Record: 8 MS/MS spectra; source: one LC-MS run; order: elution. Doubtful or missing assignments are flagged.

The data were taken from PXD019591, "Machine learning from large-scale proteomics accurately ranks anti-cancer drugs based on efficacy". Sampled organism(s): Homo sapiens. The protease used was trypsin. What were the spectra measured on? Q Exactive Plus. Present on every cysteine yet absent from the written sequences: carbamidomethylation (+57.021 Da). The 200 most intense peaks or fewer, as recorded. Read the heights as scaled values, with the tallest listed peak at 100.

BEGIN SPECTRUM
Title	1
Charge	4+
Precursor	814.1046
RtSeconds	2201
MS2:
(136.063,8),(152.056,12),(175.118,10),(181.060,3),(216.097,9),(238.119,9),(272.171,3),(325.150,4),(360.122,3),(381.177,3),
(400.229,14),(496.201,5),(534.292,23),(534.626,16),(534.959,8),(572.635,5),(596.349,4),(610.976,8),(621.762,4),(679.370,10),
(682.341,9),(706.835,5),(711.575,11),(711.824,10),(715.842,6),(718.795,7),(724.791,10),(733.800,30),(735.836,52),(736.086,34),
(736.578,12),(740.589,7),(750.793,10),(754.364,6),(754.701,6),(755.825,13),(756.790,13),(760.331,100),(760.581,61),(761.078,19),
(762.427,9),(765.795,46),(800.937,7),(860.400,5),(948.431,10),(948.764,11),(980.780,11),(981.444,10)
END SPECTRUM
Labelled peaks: no assignments
Candidate peptides: unassigned

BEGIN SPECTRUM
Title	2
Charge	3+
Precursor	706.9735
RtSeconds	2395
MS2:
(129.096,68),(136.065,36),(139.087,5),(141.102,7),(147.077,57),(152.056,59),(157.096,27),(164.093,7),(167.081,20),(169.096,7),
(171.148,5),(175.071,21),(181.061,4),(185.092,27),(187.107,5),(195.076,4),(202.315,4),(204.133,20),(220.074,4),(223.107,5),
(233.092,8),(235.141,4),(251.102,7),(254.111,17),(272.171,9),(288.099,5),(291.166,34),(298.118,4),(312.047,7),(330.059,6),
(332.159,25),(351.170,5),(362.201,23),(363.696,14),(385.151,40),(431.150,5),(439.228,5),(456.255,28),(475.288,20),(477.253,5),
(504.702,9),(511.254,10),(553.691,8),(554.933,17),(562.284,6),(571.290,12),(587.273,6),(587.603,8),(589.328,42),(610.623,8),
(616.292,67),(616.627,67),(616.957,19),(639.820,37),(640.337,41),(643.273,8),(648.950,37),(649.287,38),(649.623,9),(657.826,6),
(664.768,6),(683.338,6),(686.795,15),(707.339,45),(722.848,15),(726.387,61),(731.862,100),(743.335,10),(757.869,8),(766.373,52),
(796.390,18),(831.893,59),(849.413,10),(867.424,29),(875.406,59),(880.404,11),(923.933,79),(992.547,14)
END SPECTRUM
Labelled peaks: no assignments
Candidate peptides: unassigned

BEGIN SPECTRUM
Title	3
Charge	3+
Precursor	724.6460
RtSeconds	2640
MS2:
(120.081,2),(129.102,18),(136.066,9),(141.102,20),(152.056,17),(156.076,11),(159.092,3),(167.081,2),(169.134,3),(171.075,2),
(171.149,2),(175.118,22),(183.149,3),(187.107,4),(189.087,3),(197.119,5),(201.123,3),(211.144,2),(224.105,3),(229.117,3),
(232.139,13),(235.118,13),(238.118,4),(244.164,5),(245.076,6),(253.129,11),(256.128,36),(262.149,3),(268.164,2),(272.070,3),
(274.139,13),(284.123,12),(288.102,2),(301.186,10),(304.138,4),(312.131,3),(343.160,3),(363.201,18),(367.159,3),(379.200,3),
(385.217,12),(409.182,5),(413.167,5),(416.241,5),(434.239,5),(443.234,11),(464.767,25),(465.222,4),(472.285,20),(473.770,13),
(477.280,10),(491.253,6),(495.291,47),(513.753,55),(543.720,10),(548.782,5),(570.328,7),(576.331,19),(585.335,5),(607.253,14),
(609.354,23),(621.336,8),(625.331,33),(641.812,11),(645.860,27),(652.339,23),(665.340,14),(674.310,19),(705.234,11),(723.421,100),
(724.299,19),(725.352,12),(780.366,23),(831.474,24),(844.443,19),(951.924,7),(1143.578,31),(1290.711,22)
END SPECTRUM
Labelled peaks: no assignments
Candidate peptides: no confident match

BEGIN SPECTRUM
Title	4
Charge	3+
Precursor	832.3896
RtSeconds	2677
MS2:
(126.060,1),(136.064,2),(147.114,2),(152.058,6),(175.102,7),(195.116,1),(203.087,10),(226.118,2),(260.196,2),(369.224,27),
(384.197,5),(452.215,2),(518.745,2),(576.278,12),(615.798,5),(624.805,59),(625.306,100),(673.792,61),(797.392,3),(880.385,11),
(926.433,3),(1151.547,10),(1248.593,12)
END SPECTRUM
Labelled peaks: no assignments
Candidate peptides: no peptide assigned

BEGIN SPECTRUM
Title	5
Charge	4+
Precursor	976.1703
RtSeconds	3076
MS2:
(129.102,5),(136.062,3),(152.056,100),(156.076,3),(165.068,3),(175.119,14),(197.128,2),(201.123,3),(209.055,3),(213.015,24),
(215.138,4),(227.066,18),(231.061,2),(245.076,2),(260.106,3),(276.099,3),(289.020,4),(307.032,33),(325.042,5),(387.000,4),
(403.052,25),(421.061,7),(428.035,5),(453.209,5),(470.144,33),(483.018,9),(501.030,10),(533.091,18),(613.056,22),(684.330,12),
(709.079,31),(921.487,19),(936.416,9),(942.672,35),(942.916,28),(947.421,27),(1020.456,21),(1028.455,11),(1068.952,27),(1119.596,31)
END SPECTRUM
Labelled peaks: no assignments
Candidate peptides: not identified

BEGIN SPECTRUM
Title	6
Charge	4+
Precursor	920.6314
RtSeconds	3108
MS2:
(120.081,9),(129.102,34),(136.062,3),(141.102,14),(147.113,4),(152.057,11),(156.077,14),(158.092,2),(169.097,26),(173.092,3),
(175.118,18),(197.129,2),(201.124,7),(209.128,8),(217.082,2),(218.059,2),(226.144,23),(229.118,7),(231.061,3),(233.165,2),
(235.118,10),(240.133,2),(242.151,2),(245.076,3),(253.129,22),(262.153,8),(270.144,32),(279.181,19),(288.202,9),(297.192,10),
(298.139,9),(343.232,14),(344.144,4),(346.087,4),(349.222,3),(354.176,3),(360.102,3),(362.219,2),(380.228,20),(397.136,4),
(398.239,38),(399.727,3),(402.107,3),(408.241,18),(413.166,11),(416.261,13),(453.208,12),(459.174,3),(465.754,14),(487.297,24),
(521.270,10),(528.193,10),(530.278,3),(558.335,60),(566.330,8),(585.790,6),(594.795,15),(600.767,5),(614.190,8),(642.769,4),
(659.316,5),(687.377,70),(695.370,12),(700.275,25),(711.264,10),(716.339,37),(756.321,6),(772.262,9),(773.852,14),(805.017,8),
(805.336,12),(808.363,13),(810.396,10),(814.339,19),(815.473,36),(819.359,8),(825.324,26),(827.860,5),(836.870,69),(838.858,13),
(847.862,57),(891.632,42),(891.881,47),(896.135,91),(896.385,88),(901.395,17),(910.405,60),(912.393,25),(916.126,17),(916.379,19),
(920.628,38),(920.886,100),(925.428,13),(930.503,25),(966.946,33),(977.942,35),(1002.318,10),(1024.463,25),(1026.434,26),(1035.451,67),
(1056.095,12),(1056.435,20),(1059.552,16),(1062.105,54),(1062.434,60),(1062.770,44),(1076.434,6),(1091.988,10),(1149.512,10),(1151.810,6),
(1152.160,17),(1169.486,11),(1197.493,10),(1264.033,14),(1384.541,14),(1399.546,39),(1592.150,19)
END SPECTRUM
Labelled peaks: no assignments
Candidate peptides: no peptide assigned

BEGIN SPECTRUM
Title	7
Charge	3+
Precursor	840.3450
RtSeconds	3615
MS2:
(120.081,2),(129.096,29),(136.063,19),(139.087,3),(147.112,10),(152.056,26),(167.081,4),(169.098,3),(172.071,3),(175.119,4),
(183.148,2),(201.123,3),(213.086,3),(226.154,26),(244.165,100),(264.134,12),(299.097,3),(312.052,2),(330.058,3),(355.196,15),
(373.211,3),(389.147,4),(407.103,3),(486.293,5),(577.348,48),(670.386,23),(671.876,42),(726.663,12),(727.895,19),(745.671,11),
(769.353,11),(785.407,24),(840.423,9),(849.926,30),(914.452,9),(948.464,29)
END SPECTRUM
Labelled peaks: no assignments
Candidate peptides: no peptide assigned

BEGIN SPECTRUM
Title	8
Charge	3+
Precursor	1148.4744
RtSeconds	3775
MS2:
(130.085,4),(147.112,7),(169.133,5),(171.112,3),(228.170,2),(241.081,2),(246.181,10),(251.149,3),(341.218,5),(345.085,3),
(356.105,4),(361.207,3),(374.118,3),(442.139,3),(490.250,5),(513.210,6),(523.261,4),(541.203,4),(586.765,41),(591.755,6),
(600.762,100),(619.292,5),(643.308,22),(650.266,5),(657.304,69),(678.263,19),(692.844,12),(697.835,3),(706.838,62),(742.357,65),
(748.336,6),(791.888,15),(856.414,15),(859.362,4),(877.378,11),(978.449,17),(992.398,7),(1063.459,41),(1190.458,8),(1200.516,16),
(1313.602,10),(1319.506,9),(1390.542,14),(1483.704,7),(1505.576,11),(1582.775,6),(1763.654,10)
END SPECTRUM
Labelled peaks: no assignments
Candidate peptides: unknown